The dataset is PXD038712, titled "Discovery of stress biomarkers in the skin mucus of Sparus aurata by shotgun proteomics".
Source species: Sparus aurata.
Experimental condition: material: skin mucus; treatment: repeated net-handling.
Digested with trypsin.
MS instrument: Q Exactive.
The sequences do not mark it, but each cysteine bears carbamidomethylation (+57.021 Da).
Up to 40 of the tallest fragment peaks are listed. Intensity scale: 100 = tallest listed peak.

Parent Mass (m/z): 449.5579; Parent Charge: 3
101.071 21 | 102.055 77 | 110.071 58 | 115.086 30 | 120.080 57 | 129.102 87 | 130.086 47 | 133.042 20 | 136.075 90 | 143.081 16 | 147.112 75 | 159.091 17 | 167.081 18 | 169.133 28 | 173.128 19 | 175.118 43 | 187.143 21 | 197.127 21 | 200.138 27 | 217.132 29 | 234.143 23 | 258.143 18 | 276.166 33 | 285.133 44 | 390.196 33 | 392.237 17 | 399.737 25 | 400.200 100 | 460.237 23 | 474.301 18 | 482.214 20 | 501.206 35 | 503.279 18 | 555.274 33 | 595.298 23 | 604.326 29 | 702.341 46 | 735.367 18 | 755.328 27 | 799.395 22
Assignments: 147.112 is y1 +K | 390.196 is y3 +NE | 503.279 is y4 +L | 604.326 is y5 +T | 285.133 is b2 +FH | 501.206 is b4 +SE | 129.102 is y1-H2O | 130.086 is y1-NH3 | 258.143 is y2-H2O | 102.055 is Imm-E | 110.071 is Imm-H | 120.080 is Imm-F
Peptide candidates:
- FHSEIETLNEK	99%
Chemical formula: C59H91N15O21; Monoisotopic mass: 1345.6514 Da; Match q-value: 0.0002; Protein: Envoplakin-like (LOC115575925, A0A671U1Y1); Protein positions: 972-982; Organism: Sparus aurata; Neutral mass: 1345.652 Da; Order not shown by the fragments: F1-H2, S3-E4, I5-E6, N9-E10